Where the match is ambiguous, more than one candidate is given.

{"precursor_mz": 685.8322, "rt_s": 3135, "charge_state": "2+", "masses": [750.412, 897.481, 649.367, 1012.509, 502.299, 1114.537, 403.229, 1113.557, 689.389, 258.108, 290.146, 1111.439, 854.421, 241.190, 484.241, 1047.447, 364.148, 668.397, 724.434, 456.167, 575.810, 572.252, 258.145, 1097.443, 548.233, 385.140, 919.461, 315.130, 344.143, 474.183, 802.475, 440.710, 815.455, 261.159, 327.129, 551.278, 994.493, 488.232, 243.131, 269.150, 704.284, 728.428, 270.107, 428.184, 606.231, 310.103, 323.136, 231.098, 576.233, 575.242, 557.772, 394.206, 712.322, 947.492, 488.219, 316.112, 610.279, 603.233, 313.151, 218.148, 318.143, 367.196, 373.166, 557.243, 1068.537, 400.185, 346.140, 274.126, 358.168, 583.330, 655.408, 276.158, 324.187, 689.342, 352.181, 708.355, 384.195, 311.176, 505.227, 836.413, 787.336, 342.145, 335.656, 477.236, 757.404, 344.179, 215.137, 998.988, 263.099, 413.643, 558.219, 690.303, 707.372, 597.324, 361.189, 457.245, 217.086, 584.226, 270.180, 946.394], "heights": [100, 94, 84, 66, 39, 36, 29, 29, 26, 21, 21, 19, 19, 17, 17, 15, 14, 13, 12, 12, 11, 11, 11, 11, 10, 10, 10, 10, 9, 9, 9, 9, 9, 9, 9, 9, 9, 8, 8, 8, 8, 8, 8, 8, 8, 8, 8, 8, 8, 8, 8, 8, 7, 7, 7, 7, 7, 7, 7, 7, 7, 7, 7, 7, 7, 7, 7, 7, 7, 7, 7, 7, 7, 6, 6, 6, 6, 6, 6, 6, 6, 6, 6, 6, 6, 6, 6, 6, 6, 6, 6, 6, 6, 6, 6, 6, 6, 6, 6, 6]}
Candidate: AGETDFTFVLDR, probability 0.99
Modifications: none | Backbone bonds with an ion: 8 of 11 | Order not fixed by the main ion series: A1-E3, D11-R12
Annotation:
int(ET)	231.098
b3	258.108
y2	290.146
int(TDF-H2O)	346.140
int(TDF)	364.148
y6-NH3^2+	367.196
y3	403.229
b5-H2O	456.167
b5	474.183
y4	502.299
y5	649.367
b7-H2O	704.284
y6	750.412
y7	897.481
y8-H2O	994.493
y8	1012.509
y9	1113.557

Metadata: Sample organism: Arabidopsis thaliana. Digestion protease: trypsin. MS instrument: maXis.